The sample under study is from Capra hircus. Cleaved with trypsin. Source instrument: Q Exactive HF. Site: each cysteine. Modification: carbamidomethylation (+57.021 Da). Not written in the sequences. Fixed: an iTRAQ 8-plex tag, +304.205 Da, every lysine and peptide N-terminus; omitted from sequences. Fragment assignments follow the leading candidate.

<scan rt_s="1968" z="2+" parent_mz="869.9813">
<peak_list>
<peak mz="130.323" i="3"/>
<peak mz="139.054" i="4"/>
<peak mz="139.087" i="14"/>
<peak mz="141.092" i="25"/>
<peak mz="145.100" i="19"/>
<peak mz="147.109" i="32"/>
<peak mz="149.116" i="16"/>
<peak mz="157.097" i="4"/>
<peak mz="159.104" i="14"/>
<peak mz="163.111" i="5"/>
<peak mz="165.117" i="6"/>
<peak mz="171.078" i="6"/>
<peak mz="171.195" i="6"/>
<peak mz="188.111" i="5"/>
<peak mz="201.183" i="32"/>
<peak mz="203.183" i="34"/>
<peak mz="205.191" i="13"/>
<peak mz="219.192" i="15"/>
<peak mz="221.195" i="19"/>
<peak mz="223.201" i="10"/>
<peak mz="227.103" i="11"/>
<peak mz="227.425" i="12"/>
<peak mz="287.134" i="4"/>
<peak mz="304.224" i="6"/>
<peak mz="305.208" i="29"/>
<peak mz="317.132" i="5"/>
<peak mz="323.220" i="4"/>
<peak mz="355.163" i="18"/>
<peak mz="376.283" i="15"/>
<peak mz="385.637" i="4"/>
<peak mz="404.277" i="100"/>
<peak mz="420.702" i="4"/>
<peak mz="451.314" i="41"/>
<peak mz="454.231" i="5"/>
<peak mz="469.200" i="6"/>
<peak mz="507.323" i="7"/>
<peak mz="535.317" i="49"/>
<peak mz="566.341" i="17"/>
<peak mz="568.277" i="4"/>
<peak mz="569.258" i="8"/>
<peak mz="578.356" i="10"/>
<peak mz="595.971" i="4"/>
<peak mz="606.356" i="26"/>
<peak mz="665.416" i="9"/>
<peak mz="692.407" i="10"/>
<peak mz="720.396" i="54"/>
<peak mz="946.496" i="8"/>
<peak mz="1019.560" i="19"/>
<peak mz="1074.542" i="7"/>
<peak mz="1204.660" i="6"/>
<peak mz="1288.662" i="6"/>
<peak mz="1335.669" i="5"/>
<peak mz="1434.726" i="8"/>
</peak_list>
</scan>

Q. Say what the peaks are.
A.
451.31 → y1
566.34 → y2
665.42 → y3
1019.56 → y6
1204.66 → y8
1335.67 → y9
404.28 → b1
535.32 → b2
606.36 → b3
720.40 → b4
946.50 → b6
1074.54 → b7
1288.66 → b9
376.28 → a1
507.32 → a2
578.36 → a3
692.41 → a4
227.10 → int(PE)
469.20 → int(NPEQ)
305.21 → cleaved tag

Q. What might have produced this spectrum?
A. VMANPEQVDK (confident, 99%)